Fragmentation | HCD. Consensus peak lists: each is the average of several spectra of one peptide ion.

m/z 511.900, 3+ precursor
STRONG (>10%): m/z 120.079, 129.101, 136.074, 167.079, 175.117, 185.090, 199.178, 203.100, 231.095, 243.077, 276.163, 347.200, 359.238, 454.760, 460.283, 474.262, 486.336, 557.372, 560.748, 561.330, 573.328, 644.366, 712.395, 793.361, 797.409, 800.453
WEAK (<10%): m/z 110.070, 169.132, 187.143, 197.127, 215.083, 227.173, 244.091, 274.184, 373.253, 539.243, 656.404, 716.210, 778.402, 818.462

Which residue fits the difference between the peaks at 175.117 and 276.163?
Here the gap is 101.046, a match for threonine (T) with its residue mass of 101.048.

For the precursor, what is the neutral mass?
The m/z less the proton mass (1.00728), all multiplied by 3, is 1532.678 Da.

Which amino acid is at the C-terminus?
That is arginine (R).

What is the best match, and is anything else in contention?
* E[-18.0106]MDDNEGSLTLATR, 99%

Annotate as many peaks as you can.
175.12 = y1+, 215.08 = a2+, 243.08 = b2+, 276.16 = y2+, 347.20 = y3+, 460.28 = y4+, 474.26 = y9++, 561.33 = y5+, 656.40 = y6-H2O+, 716.21 = b6+, 800.45 = y8-H2O+, 818.46 = y8+

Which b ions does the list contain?
b2 and b6.

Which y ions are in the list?
y1, y2, y3, y4, y5, y8 and y9.